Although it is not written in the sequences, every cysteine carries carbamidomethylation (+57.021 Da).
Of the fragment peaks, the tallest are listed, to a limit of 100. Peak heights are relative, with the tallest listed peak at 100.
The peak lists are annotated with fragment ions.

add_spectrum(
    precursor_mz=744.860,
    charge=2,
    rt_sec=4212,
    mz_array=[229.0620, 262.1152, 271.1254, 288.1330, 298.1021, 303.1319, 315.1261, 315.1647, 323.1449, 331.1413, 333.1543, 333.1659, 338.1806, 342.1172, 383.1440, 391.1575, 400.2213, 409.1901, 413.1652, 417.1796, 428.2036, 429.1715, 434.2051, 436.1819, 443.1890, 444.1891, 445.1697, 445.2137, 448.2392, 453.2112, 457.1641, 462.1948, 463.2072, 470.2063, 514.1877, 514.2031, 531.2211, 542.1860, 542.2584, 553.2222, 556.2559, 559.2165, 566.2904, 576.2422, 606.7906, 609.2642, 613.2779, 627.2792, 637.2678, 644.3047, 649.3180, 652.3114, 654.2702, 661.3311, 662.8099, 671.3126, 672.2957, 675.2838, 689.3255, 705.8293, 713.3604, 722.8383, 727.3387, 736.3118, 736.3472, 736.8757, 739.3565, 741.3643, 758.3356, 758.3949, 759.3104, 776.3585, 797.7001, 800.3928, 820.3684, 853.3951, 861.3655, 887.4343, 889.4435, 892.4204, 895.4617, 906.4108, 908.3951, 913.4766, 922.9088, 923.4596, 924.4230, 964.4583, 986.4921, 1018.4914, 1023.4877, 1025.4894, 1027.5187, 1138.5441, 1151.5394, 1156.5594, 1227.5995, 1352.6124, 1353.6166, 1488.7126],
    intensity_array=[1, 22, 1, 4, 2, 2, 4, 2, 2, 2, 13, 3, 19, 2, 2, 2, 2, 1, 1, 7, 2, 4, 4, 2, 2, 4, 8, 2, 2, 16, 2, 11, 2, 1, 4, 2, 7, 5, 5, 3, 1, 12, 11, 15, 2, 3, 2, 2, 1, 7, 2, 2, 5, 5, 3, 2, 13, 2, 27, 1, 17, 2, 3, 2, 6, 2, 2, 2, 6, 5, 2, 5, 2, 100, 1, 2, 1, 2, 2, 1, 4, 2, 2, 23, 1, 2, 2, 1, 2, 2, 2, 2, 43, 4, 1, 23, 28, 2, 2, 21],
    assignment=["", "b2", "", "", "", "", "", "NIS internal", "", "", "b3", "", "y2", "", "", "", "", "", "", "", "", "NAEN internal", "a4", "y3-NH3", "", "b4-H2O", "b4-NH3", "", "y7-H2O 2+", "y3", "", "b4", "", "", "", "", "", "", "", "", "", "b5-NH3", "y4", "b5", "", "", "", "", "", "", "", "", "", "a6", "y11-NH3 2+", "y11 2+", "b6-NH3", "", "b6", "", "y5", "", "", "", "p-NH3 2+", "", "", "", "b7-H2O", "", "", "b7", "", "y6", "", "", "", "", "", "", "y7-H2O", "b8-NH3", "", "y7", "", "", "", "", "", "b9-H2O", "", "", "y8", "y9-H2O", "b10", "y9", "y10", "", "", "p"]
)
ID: FNAENISFIDYR (almost certain)
Modified residues: none | Cleavages seen: 10 of 11 | Termini: one end was not made by the enzyme | Order taken from the database: Y11-R12

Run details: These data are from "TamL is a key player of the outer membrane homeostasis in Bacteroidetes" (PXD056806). Species: Flavobacterium johnsoniae. Sample conditions: medium: CYE medium. Proteolytic enzyme: trypsin. MS used: timsTOF Pro.